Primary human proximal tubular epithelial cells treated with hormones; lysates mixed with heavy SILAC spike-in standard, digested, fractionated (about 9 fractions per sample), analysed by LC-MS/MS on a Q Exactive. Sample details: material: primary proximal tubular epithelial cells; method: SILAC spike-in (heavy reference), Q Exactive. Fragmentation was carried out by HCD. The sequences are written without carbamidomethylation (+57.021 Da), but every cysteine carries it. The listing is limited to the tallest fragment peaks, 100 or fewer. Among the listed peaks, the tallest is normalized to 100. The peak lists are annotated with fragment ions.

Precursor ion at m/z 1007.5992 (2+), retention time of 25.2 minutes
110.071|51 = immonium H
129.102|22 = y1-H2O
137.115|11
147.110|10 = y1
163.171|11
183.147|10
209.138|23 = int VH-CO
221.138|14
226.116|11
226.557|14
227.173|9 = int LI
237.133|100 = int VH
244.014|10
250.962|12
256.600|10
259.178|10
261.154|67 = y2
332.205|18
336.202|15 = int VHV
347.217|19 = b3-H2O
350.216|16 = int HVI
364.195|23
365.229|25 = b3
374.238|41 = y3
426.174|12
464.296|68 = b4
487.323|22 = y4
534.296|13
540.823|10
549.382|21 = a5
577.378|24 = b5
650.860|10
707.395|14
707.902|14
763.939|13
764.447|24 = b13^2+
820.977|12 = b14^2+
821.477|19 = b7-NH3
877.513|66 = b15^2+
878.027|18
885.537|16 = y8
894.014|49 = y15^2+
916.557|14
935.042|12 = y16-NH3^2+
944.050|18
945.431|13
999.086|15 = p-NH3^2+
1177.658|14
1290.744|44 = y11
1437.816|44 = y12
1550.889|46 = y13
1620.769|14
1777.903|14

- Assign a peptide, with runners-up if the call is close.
  KVHVIFNYKGKNVLINK 99%